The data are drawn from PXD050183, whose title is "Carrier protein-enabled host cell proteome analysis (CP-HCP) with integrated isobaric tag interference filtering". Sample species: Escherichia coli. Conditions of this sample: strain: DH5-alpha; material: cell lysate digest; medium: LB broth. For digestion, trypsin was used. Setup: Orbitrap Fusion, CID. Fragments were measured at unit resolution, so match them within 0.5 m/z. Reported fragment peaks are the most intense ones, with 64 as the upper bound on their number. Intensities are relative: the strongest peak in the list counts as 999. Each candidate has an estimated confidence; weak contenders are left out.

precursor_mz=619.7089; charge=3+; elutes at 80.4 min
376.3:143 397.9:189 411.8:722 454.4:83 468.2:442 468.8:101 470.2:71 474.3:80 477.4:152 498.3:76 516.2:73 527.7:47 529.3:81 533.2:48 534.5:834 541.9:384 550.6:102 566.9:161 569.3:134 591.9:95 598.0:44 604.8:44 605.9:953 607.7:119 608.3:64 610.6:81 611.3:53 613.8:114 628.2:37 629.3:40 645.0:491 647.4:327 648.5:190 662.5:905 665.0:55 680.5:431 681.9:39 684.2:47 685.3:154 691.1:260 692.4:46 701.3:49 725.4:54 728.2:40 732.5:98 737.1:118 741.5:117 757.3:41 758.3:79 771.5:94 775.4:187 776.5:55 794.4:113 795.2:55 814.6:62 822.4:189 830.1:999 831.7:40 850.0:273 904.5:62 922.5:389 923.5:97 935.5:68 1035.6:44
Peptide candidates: {"(+229.16)-GIEVGHIFQLGTK(+229.16)": "99%"}
PTMs: a TMT 6/10/11-plex tag on the N-terminus and a TMT 6/10/11-plex tag on K13 | Calculated mass: 1856.0926 Da | Precursor mass error: +6.6 ppm | Share of listed intensity explained: 59% | From protein: Proline--tRNA ligase (proS, Q8X8W2) | Protein positions: 408-420 | Protein's organism: Escherichia coli | Observed mass: 1856.105 Da
Assignments: {"376.3": "y1+", "411.8": "b6++", "468.2": "b7++", "477.4": "y2+", "516.2": "y3-H2O+", "529.3": "b3+", "534.5": "y3+", "541.9": "b8++", "605.9": "b9++", "613.8": "prec-H2O+++", "628.2": "b4+", "629.3": "y4-H2O+", "647.4": "y4+", "662.5": "b10++", "665.0": "y10++", "681.9": "b11-H2O++", "685.3": "b5+", "691.1": "b11++", "732.5": "b12-H2O++", "741.5": "b12++", "775.4": "y5+", "776.5": "y5+ 13C", "822.4": "b6+", "904.5": "y6-H2O+", "922.5": "y6+", "923.5": "y6+ 13C", "935.5": "b7+", "1035.6": "y7+"}